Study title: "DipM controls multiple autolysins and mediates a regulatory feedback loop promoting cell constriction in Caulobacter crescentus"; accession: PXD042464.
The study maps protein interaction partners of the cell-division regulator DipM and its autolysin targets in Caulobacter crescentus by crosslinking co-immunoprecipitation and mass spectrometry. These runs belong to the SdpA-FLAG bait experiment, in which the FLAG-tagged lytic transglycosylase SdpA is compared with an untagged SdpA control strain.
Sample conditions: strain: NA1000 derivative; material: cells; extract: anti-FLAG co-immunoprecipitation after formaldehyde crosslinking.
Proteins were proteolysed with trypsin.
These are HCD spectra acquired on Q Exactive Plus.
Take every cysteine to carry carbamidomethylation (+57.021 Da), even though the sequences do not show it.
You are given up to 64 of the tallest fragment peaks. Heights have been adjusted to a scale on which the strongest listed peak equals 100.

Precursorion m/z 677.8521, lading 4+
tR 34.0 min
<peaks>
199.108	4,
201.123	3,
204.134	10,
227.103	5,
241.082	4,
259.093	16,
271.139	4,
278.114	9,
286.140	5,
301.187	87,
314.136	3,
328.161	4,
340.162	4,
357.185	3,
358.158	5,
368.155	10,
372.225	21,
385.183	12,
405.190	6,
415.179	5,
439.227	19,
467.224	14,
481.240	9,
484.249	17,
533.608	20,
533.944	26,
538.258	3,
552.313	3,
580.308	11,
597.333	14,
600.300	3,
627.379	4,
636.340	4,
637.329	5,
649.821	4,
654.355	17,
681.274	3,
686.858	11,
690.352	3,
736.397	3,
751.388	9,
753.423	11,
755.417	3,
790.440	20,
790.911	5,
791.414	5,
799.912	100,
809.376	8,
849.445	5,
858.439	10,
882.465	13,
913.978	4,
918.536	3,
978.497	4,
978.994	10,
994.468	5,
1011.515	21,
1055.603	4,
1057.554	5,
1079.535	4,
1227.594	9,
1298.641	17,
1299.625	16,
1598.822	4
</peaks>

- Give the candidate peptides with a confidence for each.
  VGGGNVIGVEEVPESETHKYGVVAPGK
How sure: 0.99

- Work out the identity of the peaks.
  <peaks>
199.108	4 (internal PE-CO),
201.123	3 (unassigned),
204.134	10 (y2),
227.103	5 (internal PE),
241.082	4 (internal EE-H2O),
259.093	16 (internal EE),
271.139	4 (b4),
278.114	9 (unassigned),
286.140	5 (internal GVE),
301.187	87 (y3),
314.136	3 (internal PES),
328.161	4 (internal GGNV),
340.162	4 (unassigned),
357.185	3 (a5),
358.158	5 (internal VEE),
368.155	10 (b5-NH3),
372.225	21 (y4),
385.183	12 (b5),
405.190	6 (unassigned),
415.179	5 (internal GVEE),
439.227	19 (unassigned),
467.224	14 (b6-NH3),
481.240	9 (unassigned),
484.249	17 (b6),
533.608	20 (y15³⁺),
533.944	26 (y15³⁺ isotope),
538.258	3 (unassigned),
552.313	3 (unassigned),
580.308	11 (b7-NH3),
597.333	14 (b7),
600.300	3 (unassigned),
627.379	4 (y7),
636.340	4 (b8-H2O),
637.329	5 (b8-NH3),
649.821	4 (unassigned),
654.355	17 (b8),
681.274	3 (unassigned),
686.858	11 (y13²⁺),
690.352	3 (unassigned),
736.397	3 (b9-NH3),
751.388	9 (y14²⁺),
753.423	11 (b9),
755.417	3 (unassigned),
790.440	20 (y8),
790.911	5 (y15-H2O²⁺),
791.414	5 (y15-H2O²⁺ isotope),
799.912	100 (y15²⁺),
809.376	8 (unassigned),
849.445	5 (y16²⁺),
858.439	10 (unassigned),
882.465	13 (b10),
913.978	4 (y17²⁺),
918.536	3 (y9),
978.497	4 (y18²⁺),
978.994	10 (unassigned),
994.468	5 (b11-NH3),
1011.515	21 (b11),
1055.603	4 (y10),
1057.554	5 (unassigned),
1079.535	4 (unassigned),
1227.594	9 (unassigned),
1298.641	17 (unassigned),
1299.625	16 (unassigned),
1598.822	4 (y15)
</peaks>

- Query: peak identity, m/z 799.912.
  That peak, m/z 799.912, is y15²⁺: the last 15 residues (PESETHKYGVVAPGK), charge 2+.

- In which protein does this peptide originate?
  UTP--glucose-1-phosphate uridylyltransferase (CCNA_03752, A0A0H3CCD6), residues 160 to 186.

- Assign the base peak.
  m/z: 799.912 | Ion: y15²⁺ | Description: the last 15 residues (PESETHKYGVVAPGK), charge 2+

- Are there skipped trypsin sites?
  1 skipped, after K19.